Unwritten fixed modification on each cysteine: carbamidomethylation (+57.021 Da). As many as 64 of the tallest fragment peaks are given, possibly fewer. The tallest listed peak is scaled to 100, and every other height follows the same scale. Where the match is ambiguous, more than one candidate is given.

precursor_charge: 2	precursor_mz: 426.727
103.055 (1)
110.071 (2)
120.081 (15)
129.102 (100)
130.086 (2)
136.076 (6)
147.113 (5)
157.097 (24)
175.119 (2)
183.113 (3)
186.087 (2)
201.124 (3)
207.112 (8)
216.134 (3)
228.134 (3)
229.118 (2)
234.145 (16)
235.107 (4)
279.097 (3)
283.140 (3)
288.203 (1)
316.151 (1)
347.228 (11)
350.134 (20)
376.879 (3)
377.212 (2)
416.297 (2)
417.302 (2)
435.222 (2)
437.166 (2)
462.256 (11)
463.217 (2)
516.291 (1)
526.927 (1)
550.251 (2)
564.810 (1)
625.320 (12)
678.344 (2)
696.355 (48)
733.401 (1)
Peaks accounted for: 129.102 a(2); 130.086 y(1)-NH3; 136.076 immonium Y; 147.113 y(1); 157.097 b(2); 183.113 int(LS-H2O); 201.124 int(LS); 207.112 int(AY-CO); 216.134 y(2)-H2O; 228.134 b(3); 229.118 int(DL); 234.145 y(2); 235.107 int(AY); 279.097 int(YD); 316.151 int(DLS); 347.228 y(3); 350.134 int(AYD); 462.256 y(4); 463.217 int(AYDL); 625.320 y(5); 678.344 y(6)-H2O; 696.355 y(6)
Putative peptide: GVAYDLSK
Confidence: very strong, 99%
Calculated monoisotopic mass: 851.4389 Da
Intensity explained: 87%
Backbone bonds with an ion: 6 of 7
Neutral mass: 851.439 Da
Stretches of unproven order: G1-V2

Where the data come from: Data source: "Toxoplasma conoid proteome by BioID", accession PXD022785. The analysed material came from Toxoplasma gondii RH. The study sought to identify conoid-associated proteins in Toxoplasma gondii tachyzoites by proximity biotinylation (BioID). Three apical bait proteins (SAS6L, RNG2, MORN3) were fused to the biotin ligase BirA*, and streptavidin-enriched proteins were compared with those from the untagged parental line by label-free spectral counting. Sample conditions: strain: RH Δku80 TATi; material: tachyzoites; treatment: biotin; dose: 150 µM; time: 24 h; medium: ED1 medium in human foreskin fibroblasts; extract: streptavidin pulldown. The proteins were cleaved with trypsin. The instrument in this experiment was Q Exactive.